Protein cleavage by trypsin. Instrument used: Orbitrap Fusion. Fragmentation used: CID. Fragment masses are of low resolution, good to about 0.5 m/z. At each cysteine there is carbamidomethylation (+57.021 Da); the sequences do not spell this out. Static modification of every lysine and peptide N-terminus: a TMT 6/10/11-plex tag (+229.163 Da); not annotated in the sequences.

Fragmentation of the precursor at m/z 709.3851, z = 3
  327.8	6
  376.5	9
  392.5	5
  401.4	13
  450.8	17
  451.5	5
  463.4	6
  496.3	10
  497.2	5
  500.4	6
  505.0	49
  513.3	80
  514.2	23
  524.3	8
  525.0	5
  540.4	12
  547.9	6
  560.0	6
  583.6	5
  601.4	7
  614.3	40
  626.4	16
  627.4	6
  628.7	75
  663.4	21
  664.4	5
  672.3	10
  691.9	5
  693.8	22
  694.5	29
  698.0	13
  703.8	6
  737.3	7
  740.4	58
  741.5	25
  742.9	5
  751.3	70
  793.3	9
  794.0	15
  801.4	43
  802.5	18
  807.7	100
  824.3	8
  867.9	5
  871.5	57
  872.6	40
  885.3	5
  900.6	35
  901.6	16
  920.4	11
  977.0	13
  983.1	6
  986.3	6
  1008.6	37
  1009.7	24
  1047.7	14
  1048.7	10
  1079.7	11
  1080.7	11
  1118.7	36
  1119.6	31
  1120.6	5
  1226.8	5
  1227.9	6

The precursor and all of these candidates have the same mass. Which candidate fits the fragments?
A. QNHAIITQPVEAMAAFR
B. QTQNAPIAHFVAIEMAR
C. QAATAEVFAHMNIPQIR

QAATAEVFAHMNIPQIR (C).

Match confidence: near certain
Explained peaks: 401.4: b6++ or a2, 450.8: b7++, 496.3: y4-NH3 or y8-NH3++, 500.4: b3, 505.0: y8++, 513.3: y4, 514.2: y4 iso1, 524.3: b8++, 540.4: y9++, 560.0: b9++, 601.4: b4, 626.4: y5, 627.4: y5 iso1, 628.7: b10++, 663.4: y11++, 672.3: b5, 693.8: b11++, 740.4: y6, 741.5: y6 iso1, 751.3: b12++, 801.4: b6, 802.5: b6 iso1, 807.7: b13++, 871.5: y7, 872.6: y7 iso1, 900.6: b7, 901.6: b7 iso1, 920.4: b15++, 977.0: b16++, 1008.6: y8, 1009.7: y8 iso1, 1047.7: b8, 1048.7: b8 iso1, 1079.7: y9, 1118.7: b9, 1119.6: b9 iso1